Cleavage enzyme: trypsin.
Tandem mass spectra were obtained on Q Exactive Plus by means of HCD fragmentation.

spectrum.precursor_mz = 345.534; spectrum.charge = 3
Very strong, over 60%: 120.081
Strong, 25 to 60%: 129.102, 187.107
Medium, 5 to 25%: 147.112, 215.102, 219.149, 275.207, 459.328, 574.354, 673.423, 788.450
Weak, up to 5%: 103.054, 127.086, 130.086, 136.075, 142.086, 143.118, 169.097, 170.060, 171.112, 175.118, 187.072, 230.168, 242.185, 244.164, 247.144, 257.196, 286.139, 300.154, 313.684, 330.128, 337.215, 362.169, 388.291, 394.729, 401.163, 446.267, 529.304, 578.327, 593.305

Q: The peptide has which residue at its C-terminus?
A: Residue: lysine (K).

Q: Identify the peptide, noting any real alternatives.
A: FVDVDALKK
Match confidence: 0.99

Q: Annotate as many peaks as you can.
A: 147.11 = y1 +K; 275.21 = y2 +K; 388.29 = y3 +L; 459.33 = y4 +A; 230.17 = y4++; 574.35 = y5 +D; 673.42 = y6 +V; 337.22 = y6++; 788.45 = y7 +D; 394.73 = y7++; 247.14 = b2 +FV; 362.17 = b3 +D; 129.10 = y1-H2O; 130.09 = y1-NH3; 257.20 = y2-H2O; 219.15 = a2; 187.07 = internal DA; 187.11 = internal VD-CO; 215.10 = internal VD; 242.19 = internal LK; 286.14 = internal VDA; 300.15 = internal DAL; 330.13 = internal DVD; 401.16 = internal DVDA; 120.08 = Imm-F

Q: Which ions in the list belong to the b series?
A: b2 and b3.

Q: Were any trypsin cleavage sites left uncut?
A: Cleavage did not occur after K8; the total is 1.

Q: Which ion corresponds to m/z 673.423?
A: The ion observed at m/z 673.423 is y6. It represents the last 6 residues (VDALKK), charge 1+.